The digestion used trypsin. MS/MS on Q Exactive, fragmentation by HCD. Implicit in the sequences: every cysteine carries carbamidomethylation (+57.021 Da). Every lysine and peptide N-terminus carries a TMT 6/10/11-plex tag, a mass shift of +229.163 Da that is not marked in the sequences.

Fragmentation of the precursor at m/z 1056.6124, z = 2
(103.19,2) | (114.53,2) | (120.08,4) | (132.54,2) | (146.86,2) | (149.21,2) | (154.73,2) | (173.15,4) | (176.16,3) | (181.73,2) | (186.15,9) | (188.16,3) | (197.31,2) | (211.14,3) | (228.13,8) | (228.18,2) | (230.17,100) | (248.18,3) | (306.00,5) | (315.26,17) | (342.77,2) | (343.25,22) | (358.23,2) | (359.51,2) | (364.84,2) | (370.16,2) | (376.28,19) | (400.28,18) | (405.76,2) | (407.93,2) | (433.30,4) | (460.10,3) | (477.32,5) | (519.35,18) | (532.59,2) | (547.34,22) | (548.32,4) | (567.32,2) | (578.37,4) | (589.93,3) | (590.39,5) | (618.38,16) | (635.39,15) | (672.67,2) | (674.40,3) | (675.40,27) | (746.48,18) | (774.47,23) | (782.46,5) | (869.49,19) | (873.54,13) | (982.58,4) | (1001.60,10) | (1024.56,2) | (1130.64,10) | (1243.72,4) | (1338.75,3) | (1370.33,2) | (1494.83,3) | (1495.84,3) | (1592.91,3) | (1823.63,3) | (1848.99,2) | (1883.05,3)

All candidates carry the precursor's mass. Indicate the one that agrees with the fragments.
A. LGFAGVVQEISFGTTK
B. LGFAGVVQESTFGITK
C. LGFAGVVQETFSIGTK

LGFAGVVQEISFGTTK, choice A. Looking at matched b and y ions, we get 19 for A, 14 for B and 14 for C.

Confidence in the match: confident
Annotated peaks: 230.17 is tag ion, 675.40 is b(5)+, 774.47 is b(6)+, 547.34 is b(3)+, 343.25 is b(1)+, 376.28 is y(1)+, 869.49 is y(6)+, 400.28 is b(2)+, 519.35 is a(3)+, 746.48 is a(6)+, 315.26 is a(1)+, 618.38 is b(4)+, 635.39 is y(4)+, 873.54 is b(7)+, 1130.64 is b(9)+, 1001.60 is b(8)+, 228.13 is internal VQ, 477.32 is y(2)+, 782.46 is y(5)+, 590.39 is a(4)+, 578.37 is y(3)+, 982.58 is y(7)+, 120.08 is immonium F, 1243.72 is b(10)+, 1338.75 is y(10)+, 1495.84 is y(12)+ isotope, 1494.83 is y(12)+